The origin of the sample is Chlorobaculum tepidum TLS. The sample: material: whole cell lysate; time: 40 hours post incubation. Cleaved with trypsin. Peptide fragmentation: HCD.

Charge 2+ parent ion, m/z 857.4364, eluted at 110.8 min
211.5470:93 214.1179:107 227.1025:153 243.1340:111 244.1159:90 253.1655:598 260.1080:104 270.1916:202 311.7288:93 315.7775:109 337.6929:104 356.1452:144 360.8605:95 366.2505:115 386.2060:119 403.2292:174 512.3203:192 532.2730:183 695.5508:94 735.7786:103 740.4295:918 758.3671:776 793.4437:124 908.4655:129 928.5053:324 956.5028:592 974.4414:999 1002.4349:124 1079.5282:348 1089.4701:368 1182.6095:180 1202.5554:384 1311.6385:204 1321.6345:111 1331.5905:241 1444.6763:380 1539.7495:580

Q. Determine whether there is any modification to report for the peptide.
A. No modifications to list.

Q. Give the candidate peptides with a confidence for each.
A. LRLEIDSEPEELDR (confidence 0.99)

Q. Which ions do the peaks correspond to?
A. 227.1025 = EP internal, 243.1340 = LE internal, 253.1655 = b2-NH3, 270.1916 = b2, 356.1452 = EPE internal, 366.2505 = b3-NH3, 386.2060 = y3-NH3, 403.2292 = y3, 512.3203 = b4, 532.2730 = y4, 740.4295 = b6, 758.3671 = y6, 928.5053 = a8, 956.5028 = b8, 974.4414 = y8, 1089.4701 = y9, 1182.6095 = b10, 1202.5554 = y10, 1311.6385 = b11, 1331.5905 = y11, 1444.6763 = y12, 1539.7495 = b13

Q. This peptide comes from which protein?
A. Probable chaperone protein ClpB 2 (clpB2, Q8KA87), residues 404 to 417.